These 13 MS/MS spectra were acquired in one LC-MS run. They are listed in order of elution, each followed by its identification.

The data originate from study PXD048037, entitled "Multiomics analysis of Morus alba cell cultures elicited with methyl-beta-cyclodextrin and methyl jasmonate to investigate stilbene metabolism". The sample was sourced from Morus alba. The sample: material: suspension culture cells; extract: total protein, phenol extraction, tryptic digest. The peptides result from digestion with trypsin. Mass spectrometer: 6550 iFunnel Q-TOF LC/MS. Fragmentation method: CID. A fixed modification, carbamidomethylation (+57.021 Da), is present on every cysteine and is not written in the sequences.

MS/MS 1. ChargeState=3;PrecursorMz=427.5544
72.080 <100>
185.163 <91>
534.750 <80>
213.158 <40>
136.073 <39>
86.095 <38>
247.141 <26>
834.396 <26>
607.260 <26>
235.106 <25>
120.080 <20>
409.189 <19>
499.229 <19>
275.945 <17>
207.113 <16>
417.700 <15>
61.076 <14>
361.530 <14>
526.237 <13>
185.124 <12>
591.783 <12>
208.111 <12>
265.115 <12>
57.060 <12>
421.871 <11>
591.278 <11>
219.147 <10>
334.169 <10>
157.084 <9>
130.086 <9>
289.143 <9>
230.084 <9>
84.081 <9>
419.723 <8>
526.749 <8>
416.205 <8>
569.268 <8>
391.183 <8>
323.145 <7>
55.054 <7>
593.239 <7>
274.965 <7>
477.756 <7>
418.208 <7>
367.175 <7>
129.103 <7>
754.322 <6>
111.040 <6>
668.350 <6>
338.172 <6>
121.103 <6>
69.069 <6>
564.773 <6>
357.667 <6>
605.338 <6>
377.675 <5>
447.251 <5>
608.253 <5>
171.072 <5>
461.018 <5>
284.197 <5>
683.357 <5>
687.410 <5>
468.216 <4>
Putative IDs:
* VIAYTGNDDGKK, near certain, 99%
Matched peaks:
* 447.25 = y4
* 367.18 = y7^2
* 417.70 = y8^2
* 499.23 = y9^2
* 534.75 = y10^2
* 213.16 = b2
* 284.20 = b3
* 605.34 = b6
* 834.40 = b8
* 129.10 = y1-18
* 130.09 = y1-17
* 409.19 = y8-17^2
* 526.24 = y10-17^2
* 185.16 = a2
* 421.87 = prec-17^3
* 207.11 = int(AY-28)
* 235.11 = int(AY)
* 72.08 = imm V
* 84.08 = imm K-17
* 86.10 = imm L/I
* 136.07 = imm Y

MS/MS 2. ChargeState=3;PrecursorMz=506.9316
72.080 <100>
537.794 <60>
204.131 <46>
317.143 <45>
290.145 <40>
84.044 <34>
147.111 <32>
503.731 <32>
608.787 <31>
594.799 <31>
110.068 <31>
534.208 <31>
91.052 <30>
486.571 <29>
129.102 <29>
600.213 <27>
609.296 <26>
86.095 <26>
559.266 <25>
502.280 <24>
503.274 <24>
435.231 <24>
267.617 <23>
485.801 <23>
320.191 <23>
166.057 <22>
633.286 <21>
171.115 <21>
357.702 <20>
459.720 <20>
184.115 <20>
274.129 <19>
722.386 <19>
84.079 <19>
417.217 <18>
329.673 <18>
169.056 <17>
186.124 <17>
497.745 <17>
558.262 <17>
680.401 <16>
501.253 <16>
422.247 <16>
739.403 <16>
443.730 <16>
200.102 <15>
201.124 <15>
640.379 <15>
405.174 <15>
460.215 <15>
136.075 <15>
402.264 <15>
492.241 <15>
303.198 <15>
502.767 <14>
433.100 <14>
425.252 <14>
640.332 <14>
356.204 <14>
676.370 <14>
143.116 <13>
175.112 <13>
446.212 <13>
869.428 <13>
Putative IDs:
* [Gln->pyro-Glu]-QGYIAHQHAQVVGK, near certain, 98%
Matched peaks:
* 147.11 = y1
* 204.13 = y2
* 303.20 = y3
* 402.26 = y4
* 502.28 = y9^2
* 537.79 = y10^2
* 169.06 = b2
* 459.72 = b8^2
* 559.27 = b10^2
* 608.79 = b11^2
* 129.10 = y1-18
* 84.04 = a1
* 501.25 = prec-17^3
* 72.08 = imm V
* 84.08 = imm K-17
* 86.10 = imm L/I
* 110.07 = imm H
* 136.08 = imm Y

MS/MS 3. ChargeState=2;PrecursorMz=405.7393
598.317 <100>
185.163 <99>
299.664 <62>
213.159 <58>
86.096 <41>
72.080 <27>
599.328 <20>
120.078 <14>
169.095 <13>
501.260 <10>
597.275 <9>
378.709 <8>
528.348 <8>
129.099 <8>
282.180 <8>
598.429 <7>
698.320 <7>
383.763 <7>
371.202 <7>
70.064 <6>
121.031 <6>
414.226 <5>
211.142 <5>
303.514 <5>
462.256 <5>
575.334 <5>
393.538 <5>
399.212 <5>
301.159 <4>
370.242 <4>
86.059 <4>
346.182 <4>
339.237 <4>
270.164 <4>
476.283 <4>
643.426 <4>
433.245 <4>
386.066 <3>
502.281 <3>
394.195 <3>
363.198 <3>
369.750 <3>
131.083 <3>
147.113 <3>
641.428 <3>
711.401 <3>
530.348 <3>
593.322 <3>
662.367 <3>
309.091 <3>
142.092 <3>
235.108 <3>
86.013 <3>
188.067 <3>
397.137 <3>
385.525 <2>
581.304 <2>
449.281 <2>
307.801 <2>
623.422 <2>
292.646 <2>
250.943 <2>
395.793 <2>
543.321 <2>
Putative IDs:
* VIPEPQK, very likely, 85%
Matched peaks:
* 147.11 = y1
* 501.26 = y4
* 598.32 = y5
* 299.66 = y5^2
* 711.40 = y6
* 213.16 = b2
* 185.16 = a2
* 211.14 = int(IP)
* 70.06 = imm P
* 72.08 = imm V
* 86.10 = imm L/I

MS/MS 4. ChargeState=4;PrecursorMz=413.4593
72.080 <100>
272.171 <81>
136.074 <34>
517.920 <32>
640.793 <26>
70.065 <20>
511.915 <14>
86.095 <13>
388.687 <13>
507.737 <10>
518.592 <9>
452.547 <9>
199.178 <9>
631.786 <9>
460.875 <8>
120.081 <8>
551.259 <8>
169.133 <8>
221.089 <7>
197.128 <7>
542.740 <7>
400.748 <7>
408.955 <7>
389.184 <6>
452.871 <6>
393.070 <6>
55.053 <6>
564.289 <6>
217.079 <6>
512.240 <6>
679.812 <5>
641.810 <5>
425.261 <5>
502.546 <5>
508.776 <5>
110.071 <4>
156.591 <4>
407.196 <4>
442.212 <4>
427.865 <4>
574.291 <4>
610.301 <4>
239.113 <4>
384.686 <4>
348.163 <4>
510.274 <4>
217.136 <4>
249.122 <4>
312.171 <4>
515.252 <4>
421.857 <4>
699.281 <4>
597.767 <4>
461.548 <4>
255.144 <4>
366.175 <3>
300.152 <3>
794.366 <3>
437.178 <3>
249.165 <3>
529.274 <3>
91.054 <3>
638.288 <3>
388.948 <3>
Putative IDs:
* VPVHTFGFGANHDPR, very likely, 90%
Matched peaks:
* 272.17 = y2
* 452.55 = y12^3
* 517.92 = y14^3
* 197.13 = b2
* 564.29 = b11^2
* 255.14 = y2-17
* 169.13 = a2
* 408.96 = prec-18^4
* 239.11 = int(HT)
* 249.12 = int(TF)
* 70.07 = imm P
* 72.08 = imm V
* 110.07 = imm H
* 120.08 = imm F

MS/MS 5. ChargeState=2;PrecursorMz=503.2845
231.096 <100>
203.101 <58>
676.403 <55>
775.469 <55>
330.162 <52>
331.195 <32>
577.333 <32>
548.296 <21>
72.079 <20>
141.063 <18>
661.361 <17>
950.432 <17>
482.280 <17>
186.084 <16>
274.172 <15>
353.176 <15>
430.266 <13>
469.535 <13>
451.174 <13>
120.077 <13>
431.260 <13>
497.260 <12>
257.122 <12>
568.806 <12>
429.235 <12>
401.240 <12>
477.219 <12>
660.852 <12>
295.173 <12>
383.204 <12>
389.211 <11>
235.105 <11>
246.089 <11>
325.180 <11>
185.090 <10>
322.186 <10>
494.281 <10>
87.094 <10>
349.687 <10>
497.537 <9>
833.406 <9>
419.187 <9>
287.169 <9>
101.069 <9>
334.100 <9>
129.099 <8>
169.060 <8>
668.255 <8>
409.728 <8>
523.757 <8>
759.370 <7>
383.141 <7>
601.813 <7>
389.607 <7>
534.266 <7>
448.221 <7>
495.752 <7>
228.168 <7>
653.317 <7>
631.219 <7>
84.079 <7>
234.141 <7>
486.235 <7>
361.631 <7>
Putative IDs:
* TEVVFVPSK, near certain, 99%
Matched peaks:
* 234.14 = y2
* 331.20 = y3
* 430.27 = y4
* 577.33 = y5
* 676.40 = y6
* 775.47 = y7
* 231.10 = b2
* 330.16 = b3
* 429.24 = b4
* 203.10 = a2
* 401.24 = a4
* 494.28 = prec-18^2
* 185.09 = int(PS)
* 72.08 = imm V

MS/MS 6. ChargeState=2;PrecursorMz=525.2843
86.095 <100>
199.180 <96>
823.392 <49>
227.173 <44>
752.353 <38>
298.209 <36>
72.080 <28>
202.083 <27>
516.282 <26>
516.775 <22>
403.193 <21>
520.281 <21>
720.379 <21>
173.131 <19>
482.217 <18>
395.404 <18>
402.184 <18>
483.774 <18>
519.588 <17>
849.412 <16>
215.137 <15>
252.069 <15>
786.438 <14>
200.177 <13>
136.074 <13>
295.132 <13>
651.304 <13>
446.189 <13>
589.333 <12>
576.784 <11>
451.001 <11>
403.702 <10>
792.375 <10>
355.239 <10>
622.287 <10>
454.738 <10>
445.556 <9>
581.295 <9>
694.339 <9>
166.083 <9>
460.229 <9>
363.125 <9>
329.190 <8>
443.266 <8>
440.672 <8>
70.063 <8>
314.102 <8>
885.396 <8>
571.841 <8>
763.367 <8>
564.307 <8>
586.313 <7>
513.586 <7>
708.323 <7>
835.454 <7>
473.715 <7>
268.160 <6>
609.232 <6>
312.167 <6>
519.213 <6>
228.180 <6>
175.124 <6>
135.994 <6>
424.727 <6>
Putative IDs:
* LLATEEFAR, very likely, 85%
Matched peaks:
* 651.30 = y5
* 752.35 = y6
* 823.39 = y7
* 227.17 = b2
* 298.21 = b3
* 403.19 = y7-18^2
* 460.23 = y8-17^2
* 199.18 = a2
* 516.28 = prec-18^2
* 516.78 = prec-17^2
* 86.10 = imm L/I

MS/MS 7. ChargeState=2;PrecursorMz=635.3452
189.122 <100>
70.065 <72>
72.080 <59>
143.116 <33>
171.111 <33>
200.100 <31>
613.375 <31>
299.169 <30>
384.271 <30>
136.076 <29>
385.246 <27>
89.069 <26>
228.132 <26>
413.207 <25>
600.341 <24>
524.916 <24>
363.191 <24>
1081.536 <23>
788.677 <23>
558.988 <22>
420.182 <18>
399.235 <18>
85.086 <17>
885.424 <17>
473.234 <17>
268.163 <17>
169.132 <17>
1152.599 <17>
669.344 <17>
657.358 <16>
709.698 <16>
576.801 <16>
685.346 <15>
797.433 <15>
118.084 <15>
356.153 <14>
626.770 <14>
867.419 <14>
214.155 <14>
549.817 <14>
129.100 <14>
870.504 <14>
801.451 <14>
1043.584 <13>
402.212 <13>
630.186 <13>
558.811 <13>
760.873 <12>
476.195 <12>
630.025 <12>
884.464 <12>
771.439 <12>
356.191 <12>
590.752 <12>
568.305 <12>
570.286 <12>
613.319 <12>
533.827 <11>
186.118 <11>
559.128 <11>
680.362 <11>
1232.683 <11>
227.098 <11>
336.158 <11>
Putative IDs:
* AQVSSPVSEPVAV, very likely, 90%
Matched peaks:
* 118.08 = y1
* 189.12 = y2
* 385.25 = y4
* 797.43 = y8
* 884.46 = y9
* 200.10 = b2
* 299.17 = b3
* 473.23 = b5
* 570.29 = b6
* 669.34 = b7
* 885.42 = b9
* 1081.54 = b11
* 1152.60 = b12
* 171.11 = y2-18
* 867.42 = b9-18
* 268.16 = int(PVA)
* 70.07 = imm P
* 72.08 = imm V

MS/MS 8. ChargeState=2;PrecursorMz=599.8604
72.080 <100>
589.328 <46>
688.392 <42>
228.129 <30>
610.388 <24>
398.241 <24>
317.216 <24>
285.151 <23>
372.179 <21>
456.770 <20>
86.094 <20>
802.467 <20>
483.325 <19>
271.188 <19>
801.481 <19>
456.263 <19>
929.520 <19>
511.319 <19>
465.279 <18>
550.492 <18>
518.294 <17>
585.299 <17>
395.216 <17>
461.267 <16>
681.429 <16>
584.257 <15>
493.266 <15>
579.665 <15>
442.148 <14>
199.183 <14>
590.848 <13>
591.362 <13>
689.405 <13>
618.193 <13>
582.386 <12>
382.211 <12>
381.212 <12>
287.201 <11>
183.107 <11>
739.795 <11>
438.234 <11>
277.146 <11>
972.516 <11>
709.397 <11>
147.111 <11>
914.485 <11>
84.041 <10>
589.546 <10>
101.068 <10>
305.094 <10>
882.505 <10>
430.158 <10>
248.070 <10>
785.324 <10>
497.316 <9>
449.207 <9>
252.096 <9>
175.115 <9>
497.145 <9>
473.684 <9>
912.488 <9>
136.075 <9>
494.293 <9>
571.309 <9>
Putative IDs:
* LGVQLVAGGSGIK, near certain, 99%
Matched peaks:
* 147.11 = y1
* 317.22 = y3
* 461.27 = y5
* 518.29 = y6
* 589.33 = y7
* 688.39 = y8
* 801.48 = y9
* 465.28 = y10^2
* 398.24 = b4
* 511.32 = b5
* 610.39 = b6
* 681.43 = b7
* 882.51 = b10
* 571.31 = y7-18
* 456.26 = y10-18^2
* 381.21 = b4-17
* 494.29 = b5-17
* 483.33 = a5
* 590.85 = prec-18^2
* 72.08 = imm V
* 86.09 = imm L/I

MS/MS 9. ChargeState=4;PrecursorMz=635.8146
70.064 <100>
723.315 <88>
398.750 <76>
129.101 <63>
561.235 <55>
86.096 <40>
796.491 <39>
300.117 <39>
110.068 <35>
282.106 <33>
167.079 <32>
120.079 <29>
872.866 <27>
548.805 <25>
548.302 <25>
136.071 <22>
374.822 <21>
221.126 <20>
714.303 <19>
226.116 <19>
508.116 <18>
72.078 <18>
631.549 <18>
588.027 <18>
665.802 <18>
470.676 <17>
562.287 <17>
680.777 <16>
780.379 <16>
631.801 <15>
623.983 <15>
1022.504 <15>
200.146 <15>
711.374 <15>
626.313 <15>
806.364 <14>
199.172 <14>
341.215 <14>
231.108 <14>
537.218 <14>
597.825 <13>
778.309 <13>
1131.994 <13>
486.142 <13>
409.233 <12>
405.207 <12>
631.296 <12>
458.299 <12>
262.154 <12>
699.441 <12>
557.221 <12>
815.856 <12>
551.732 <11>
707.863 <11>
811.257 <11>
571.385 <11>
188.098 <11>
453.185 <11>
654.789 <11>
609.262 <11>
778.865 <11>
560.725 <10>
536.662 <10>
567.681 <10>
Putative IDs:
* [Acetyl]-MHSQNHQQSPLDPSDPQLPTIK, very likely, 90%
Matched peaks:
* 458.30 = y4
* 571.39 = y5
* 699.44 = y6
* 796.49 = y7
* 398.75 = y7^2
* 548.30 = y10^2
* 453.19 = b7^2
* 560.73 = b9^2
* 609.26 = b10^2
* 665.80 = b11^2
* 723.32 = b12^2
* 872.87 = b15^2
* 129.10 = y1-18
* 341.22 = y6-18^2
* 551.73 = b9-18^2
* 714.30 = b12-18^2
* 806.36 = b14-18^2
* 1131.99 = b20-18^2
* 631.30 = prec-18^4
* 631.55 = prec-17^4
* 226.12 = int(PQ)
* 282.11 = int(DPS-18)
* 300.12 = int(DPS)
* 70.06 = imm P
* 86.10 = imm L/I
* 548.81 = y10^2 13C
* 631.80 = prec-17^4 13C

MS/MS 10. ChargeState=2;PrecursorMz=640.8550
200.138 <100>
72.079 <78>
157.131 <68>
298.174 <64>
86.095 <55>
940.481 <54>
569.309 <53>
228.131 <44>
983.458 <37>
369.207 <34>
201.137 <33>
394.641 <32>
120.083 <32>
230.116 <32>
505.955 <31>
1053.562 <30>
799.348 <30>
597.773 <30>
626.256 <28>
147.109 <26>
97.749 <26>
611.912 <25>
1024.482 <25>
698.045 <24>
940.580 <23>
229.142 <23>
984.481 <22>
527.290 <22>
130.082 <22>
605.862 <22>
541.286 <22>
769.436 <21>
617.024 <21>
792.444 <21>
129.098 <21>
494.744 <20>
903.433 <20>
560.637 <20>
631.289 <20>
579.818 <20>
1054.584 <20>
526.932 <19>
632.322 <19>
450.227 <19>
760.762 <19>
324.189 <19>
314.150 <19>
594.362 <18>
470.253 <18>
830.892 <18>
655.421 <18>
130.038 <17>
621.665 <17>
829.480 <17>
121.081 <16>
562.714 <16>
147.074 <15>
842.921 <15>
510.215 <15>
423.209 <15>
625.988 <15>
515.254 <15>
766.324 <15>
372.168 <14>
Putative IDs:
* NILEEIVWHK, very likely, 90%
Matched peaks:
* 147.11 = y1
* 569.31 = y4
* 940.48 = y7
* 1053.56 = y8
* 527.29 = y8^2
* 228.13 = b2
* 470.25 = b4
* 130.08 = y1-17
* 324.19 = b3-17
* 200.14 = a2
* 632.32 = prec-17^2
* 423.21 = int(VWH)
* 72.08 = imm V
* 86.10 = imm L/I

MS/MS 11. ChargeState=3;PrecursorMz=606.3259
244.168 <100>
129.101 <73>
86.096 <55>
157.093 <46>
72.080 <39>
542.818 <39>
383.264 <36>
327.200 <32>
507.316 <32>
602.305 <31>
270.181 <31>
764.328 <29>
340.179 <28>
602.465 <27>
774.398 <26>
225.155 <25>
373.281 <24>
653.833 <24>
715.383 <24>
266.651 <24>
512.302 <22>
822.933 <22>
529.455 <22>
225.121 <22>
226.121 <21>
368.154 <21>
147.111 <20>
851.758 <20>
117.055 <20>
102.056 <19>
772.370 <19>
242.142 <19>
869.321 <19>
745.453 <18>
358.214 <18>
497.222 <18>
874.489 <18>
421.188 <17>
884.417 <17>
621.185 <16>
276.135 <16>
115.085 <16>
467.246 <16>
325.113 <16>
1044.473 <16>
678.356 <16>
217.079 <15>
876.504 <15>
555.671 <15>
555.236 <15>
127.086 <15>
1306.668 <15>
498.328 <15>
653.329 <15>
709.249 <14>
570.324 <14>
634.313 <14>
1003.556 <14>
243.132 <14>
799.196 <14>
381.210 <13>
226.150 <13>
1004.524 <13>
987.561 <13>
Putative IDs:
* GVLLESGSAEEFQLLPK, near certain, 99%
Matched peaks:
* 147.11 = y1
* 244.17 = y2
* 745.45 = y6
* 874.49 = y7
* 1003.56 = y8
* 653.33 = y12^2
* 774.40 = y14^2
* 157.09 = b2
* 270.18 = b3
* 383.26 = b4
* 512.30 = b5
* 129.10 = a2
* 72.08 = imm V
* 86.10 = imm L/I

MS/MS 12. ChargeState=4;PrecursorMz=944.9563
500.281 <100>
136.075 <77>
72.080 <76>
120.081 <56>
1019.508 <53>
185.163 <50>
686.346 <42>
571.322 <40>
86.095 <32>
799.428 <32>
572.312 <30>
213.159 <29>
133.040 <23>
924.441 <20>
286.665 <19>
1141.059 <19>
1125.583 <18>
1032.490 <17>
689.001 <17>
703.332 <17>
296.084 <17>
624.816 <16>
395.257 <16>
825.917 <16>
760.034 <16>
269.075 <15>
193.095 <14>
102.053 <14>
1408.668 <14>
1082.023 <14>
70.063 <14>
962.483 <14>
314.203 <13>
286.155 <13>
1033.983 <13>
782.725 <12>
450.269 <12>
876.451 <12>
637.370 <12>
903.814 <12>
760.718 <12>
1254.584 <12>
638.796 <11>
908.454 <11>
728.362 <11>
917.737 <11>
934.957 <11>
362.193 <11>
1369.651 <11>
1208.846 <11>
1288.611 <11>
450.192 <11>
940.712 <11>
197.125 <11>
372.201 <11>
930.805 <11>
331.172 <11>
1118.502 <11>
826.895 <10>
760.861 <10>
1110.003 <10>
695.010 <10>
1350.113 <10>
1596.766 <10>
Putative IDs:
* LVTVEEGFPQHGVGAEICASVVEDSFGYLDAPVER, very likely, 90%
Matched peaks:
* 500.28 = y4
* 571.32 = y5
* 686.35 = y6
* 799.43 = y7
* 962.48 = y8
* 1019.51 = y9
* 1596.77 = y14
* 213.16 = b2
* 314.20 = b3
* 825.92 = b16^2
* 286.16 = y2-18
* 1032.49 = b20-18^2
* 1082.02 = b21-18^2
* 185.16 = a2
* 940.71 = prec-17^4
* 70.06 = imm P
* 72.08 = imm V
* 86.10 = imm L/I
* 102.05 = imm E
* 120.08 = imm F
* 136.08 = imm Y

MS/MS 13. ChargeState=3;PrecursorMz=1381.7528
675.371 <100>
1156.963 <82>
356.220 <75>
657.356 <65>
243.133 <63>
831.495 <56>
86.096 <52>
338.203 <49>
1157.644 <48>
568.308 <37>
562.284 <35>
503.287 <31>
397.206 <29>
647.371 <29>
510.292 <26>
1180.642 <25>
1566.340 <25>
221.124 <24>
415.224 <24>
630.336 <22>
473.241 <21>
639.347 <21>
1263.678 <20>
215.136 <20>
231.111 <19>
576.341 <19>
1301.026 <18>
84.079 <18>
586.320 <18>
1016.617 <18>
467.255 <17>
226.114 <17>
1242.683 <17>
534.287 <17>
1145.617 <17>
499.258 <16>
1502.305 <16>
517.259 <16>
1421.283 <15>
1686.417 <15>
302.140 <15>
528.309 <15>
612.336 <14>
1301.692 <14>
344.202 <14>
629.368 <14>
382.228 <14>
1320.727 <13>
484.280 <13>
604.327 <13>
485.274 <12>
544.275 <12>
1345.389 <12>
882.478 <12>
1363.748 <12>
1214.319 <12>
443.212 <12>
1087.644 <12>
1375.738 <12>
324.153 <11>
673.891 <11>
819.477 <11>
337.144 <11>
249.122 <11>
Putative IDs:
* ELLFTAPGALQYLSGVILFEETLYQSTAAGKPFVEVLK, very likely, 90%
Matched peaks:
* 831.50 = y7
* 1016.62 = y9
* 1087.64 = y10
* 673.89 = y13^2
* 1363.75 = y25^2
* 1686.42 = y31^2
* 243.13 = b2
* 356.22 = b3
* 503.29 = b4
* 604.33 = b5
* 675.37 = b6
* 338.20 = b3-18
* 485.27 = b4-18
* 586.32 = b5-18
* 657.36 = b6-18
* 882.48 = b9-18
* 215.14 = a2
* 576.34 = a5
* 1375.74 = prec-18^3
* 231.11 = int(FT-18)
* 249.12 = int(FT)
* 473.24 = int(PFVE)
* 86.10 = imm L/I